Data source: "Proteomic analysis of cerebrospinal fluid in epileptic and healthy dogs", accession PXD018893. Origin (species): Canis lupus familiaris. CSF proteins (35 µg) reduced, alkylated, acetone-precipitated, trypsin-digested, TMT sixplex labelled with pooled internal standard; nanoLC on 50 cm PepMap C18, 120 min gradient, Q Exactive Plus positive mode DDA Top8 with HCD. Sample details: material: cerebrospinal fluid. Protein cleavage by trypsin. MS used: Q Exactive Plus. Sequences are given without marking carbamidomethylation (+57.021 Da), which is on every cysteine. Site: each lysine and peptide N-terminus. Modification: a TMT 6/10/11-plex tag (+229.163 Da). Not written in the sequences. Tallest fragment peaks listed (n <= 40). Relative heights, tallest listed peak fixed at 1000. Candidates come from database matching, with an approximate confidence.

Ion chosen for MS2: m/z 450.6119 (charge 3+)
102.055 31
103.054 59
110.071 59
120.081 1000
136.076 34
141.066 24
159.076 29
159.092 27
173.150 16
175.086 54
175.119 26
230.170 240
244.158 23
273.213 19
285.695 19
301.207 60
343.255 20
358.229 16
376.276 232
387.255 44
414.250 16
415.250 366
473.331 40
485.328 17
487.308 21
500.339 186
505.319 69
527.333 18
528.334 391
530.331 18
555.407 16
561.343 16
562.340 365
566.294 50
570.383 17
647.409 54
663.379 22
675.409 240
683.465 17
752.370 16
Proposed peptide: ANLFLGEK
Match probability: 0.99
Modified residues: only the fixed ones; Elemental formula: C57[13C]8H106N12[15N]2O16; Monoisotopic mass: 1348.8120 Da; Error: +1.4 ppm; Matched intensity: 84%; Backbone bonds with an ion: 7 of 7
Peaks accounted for:
ion	m/z
y1	376.276
y2	505.319
y3	562.340
b1	301.207
b2	415.250
b3	528.334
b4	675.409
y2-H2O	487.308
y2-H2O++	244.158
a1	273.213
a2	387.255
a3	500.339
a4	647.409
imm E	102.055
imm F	120.081
cleaved tag	230.170